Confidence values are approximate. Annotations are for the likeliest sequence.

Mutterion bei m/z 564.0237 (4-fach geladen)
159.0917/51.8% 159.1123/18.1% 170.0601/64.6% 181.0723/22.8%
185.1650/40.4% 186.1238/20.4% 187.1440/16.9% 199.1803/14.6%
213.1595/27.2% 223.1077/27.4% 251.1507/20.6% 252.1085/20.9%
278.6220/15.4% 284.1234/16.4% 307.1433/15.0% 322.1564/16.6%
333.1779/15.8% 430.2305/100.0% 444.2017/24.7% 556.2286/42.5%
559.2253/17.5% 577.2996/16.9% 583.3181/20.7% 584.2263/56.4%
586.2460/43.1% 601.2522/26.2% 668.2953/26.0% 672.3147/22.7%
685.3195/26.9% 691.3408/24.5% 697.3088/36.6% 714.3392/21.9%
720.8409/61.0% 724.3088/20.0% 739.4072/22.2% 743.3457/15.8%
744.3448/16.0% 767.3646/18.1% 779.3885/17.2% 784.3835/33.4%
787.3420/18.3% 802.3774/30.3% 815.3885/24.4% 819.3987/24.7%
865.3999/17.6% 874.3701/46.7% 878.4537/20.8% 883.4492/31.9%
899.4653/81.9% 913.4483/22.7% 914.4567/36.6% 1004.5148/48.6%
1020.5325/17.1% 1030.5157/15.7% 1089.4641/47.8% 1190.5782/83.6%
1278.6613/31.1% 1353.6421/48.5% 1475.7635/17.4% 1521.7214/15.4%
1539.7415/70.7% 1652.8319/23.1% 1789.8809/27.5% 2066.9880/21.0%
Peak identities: 159.0917 immonium W, 185.1650 int IV-CO, 186.1238 int GK, 213.1595 int IV, 251.1507 int HI, 252.1085 int NH, 284.1234 int PGE, 322.1564 a2, 333.1779 y3, 430.2305 y4, 577.2996 y5, 584.2263 b4-NH3, 601.2522 b4, 691.3408 y6, 697.3088 b5-NH3, 714.3392 b5, 720.8409 y13^2, 802.3774 y7-NH3, 819.3987 y7, 1004.5148 y9, 1190.5782 y11, 1353.6421 y12, 1521.7214 y14-H2O, 1539.7415 y14, 1652.8319 y15, 1789.8809 y16, 2066.9880 y18
Rank 1: WYNHIVSYGEGKQNFPGEK, high
Monoisotopic mass: 2252.0651 Da
Share of listed intensity explained: 49%
Backbone bonds with an ion: 13 of 18
Order not fixed by the main ion series: Y2-N3, G9-E10, G11-K12, G17-K19

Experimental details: The specimen is from Nematostella vectensis. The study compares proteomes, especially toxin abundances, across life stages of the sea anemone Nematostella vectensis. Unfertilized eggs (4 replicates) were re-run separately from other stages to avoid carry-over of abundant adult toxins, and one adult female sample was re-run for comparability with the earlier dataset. The proteins were cleaved with trypsin. The spectra were recorded on Q Exactive. Fragments with a clear isotope pattern were recalculated as singly charged ions.